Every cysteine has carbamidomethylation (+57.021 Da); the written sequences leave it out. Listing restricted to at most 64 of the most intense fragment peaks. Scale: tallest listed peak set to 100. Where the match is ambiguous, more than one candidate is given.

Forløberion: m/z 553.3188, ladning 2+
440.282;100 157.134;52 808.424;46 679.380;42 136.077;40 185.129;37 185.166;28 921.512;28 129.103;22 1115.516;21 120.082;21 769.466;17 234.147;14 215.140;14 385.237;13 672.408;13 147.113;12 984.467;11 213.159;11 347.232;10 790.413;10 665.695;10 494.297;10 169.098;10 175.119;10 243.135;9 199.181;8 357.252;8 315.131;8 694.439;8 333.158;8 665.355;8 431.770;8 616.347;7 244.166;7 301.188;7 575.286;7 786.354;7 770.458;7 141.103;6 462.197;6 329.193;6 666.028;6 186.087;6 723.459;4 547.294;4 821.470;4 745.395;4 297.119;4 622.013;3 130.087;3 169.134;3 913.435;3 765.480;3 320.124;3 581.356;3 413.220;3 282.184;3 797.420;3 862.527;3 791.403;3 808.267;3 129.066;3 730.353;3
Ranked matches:
- ALIEGQFLSK (confidence 99%)
Elemental formula: C51H84N12O15
Theoretical neutral mass: 1104.6179 Da
Precursor error: +4.6 ppm
Matched intensity: 42%
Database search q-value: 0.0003
Stretches of unproven order: A1-L2, G5-Q6
Fragment ions: a2 = 157.134; y7 = 808.424; y6 = 679.380; b2 = 185.129; y8 = 921.512; y1-H2O = 129.103; Imm-F = 120.082; y2 = 234.147; y1 = 147.113; y3 = 347.232; y7-H2O = 790.413; y4 = 494.297; internal EGQ = 315.131; internal GQF = 333.158; internal EGQF = 462.197; internal EGQ-H2O = 297.119; y1-NH3 = 130.087; y7-NH3 = 791.403

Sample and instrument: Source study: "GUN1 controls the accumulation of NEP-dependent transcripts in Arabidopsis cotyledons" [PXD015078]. The analysed material came from Arabidopsis thaliana. Experimental condition: strain: Col-0; genotype: wild type; material: seedlings (cotyledons); treatment: none (no lincomycin); time: 6 days after sowing; extract: soluble protein fraction. Protein digestion was performed with trypsin. Data acquired on Q Exactive.